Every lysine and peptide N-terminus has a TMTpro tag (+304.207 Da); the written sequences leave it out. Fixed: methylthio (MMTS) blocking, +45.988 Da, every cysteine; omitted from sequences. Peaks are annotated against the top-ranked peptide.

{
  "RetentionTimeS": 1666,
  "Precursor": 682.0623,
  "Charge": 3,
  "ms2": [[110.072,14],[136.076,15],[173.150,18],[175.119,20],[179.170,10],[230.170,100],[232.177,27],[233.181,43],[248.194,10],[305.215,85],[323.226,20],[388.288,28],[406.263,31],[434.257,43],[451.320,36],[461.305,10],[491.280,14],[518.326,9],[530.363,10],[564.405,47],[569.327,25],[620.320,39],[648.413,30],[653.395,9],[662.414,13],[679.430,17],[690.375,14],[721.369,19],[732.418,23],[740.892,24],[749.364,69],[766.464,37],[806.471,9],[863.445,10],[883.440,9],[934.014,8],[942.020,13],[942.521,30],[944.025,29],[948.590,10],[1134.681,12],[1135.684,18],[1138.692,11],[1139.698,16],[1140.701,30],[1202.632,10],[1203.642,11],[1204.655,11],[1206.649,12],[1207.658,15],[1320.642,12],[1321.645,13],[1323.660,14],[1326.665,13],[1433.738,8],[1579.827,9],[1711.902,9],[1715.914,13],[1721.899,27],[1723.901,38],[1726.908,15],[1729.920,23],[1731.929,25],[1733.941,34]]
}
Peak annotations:
  451.320 y1
  564.405 y2
  679.430 y3
  766.464 y4
  648.413 y6^2+
  434.257 b1
  491.280 b2
  620.320 b3
  749.364 b4
  740.892 b8^2+
  406.263 a1
  721.369 a4
  732.418 internal-PKSD
  305.215 tag ion
Best match: EGEEPKSDLK (prob. 0.99)
Precursor error: -0.9 ppm
Share of listed intensity explained: 36%
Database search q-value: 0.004
Observed mass: 2043.165 Da
Peptide ends: one end was not made by the enzyme
Order taken from the database: P5-K6

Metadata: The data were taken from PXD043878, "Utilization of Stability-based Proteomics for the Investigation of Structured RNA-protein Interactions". The sample was obtained from Homo sapiens. Sample conditions: strain: LNCaP; material: nuclear lysate. The protease used was trypsin. How were the spectra acquired? On Orbitrap Exploris 480, using HCD.